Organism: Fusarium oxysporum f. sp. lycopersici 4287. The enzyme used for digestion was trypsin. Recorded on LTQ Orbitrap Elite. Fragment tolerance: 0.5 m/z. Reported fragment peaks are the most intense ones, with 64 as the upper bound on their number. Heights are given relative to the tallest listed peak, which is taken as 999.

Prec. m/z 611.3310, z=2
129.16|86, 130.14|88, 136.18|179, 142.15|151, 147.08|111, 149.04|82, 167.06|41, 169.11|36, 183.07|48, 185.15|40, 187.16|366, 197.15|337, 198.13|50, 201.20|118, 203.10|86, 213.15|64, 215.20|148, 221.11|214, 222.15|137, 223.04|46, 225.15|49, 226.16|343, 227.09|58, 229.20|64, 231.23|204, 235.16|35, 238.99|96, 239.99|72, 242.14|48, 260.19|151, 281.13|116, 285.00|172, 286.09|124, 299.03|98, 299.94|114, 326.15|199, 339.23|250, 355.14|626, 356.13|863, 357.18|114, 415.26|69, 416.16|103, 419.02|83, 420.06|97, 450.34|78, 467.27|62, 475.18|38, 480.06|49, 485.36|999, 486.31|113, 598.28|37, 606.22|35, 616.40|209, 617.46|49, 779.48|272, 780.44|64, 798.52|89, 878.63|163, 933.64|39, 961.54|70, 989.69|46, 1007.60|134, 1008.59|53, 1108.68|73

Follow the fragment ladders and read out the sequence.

Precursor m/z 611.3310 at 2+ works out to 1220.647 Da neutral mass.

Take water plus a proton (19.018) as the start and read the y series from the C-terminus:
y1 147.08: +128.06 = K/Q
y2 260.19: +113.11 = L/I
y4 485.36: +225.17 = possibly K/Q + P (order not shown)
y5 616.40: +131.04 = M
y6 779.48: +163.08 = Y
y7 878.63: +99.15 = V
y8 1007.60: +128.97 = E
y9 1108.68: +101.08 = T
From the final y ion to the full peptide (MH+): 112.97 = L/I

Reading from the N-terminal end, the b series starts at a proton (1.007):
b2 215.20: +214.19 = possibly D + V, or L/I + T (order not shown)
b? 606.22: +391.02 = a stretch that the mass alone does not identify

Putting the steps together: LTEVYM<225.17>L(K/Q). This is not a full sequence. Leu and Ile weigh the same, so both are written L.

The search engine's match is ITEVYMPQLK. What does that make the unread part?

The gap of 225.17 is PQ, calculated 225.111.
Whole peptide: calculated 1220.647 Da, measured 1220.647.

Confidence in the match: 0.99
Marked peaks:
ion	m/z
y1-H2O	129.16
y1-NH3	130.14
Imm-Y	136.18
y1	147.08
a2	187.16
b2-H2O	197.15
b2	215.20
y2-H2O	242.14
y2	260.19
b3-H2O	326.15
a4	415.26
y4-H2O	467.27
y4	485.36
y4 M+1	486.31
b5	606.22
y5	616.40
y5 M+1	617.46
y6	779.48
y6 M+1	780.44
y7	878.63
y8-H2O	989.69
y8	1007.60
y8 M+1	1008.59
y9	1108.68